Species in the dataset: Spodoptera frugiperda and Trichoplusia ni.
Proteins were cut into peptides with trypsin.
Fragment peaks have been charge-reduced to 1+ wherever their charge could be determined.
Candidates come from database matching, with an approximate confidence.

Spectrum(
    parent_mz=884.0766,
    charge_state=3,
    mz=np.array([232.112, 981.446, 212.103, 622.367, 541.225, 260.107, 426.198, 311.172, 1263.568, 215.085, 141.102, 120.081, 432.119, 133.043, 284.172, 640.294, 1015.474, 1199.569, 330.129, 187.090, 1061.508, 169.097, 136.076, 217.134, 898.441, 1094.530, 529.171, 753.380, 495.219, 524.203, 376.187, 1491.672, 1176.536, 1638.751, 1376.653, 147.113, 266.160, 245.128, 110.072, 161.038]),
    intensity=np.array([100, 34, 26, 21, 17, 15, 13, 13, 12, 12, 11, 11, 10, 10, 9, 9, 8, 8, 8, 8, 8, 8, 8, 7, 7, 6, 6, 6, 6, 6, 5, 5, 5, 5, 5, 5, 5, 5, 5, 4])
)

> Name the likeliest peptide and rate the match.
C[+57.0215]VPNVDDVLFDISDYM[+15.9949]EPLQHK (confidence 99%)

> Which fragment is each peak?
110.072: imm. H
120.081: imm. F
133.043: a1
136.076: imm. Y
147.113: y1
212.103: int. PN
232.112: a2
260.107: b2
266.160: y2-H2O
284.172: y2
311.172: int. VPN
330.129: int. VDD
376.187: int. LFD
426.198: int. PNVD
541.225: int. PNVDD
622.367: y5
640.294: int. PNVDDV
898.441: y7
1061.508: y8
1176.536: y9
1199.569: y10-CH4SO
1263.568: y10
1376.653: y11
1491.672: y12
1638.751: y13